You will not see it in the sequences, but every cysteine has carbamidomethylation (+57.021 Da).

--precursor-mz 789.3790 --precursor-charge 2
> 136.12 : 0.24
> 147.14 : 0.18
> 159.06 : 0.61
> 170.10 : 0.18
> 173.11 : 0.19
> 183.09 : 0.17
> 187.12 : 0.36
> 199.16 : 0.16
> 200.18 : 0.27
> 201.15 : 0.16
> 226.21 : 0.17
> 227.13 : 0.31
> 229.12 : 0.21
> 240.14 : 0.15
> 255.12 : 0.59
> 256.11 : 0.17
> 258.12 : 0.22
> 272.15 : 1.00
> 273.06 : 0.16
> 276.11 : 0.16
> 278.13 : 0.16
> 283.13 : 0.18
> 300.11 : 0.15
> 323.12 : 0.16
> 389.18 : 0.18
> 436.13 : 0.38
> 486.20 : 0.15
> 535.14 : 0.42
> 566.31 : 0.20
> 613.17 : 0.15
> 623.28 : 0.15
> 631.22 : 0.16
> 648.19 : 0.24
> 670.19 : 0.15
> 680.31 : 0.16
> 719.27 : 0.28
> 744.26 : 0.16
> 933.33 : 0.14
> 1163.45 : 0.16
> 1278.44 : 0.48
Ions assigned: 147.14: y1 +K | 276.11: y2 +E | 436.13: y3 +C | 535.14: y4 +V | 648.19: y5 +I | 719.27: y6 +A | 933.33: y8 +TI | 1163.45: y10 +N[Deamidated]D | 1278.44: y11 +N[Deamidated] | 300.11: b2 +WI | 258.12: y2-H2O | 631.22: y5-NH3 | 272.15: a2
Best hit: WIN[Deamidated]N[Deamidated]DTIAIVCEK
Match confidence: near certain
Chemical formula: C69H108N16O24S
Monoisotopic mass: 1576.7443 Da
Backbone bonds with an ion: 9 of 12
Residues whose order the peaks leave open: W1-I2, N4-D5, T6-I7

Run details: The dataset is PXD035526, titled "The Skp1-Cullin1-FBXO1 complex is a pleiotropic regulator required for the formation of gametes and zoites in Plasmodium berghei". The sample originates from Plasmodium berghei anka. Experimental condition: strain: ANKA; extract: anti-HA co-immunoprecipitation. Expect fragment mass errors of up to 0.5 m/z.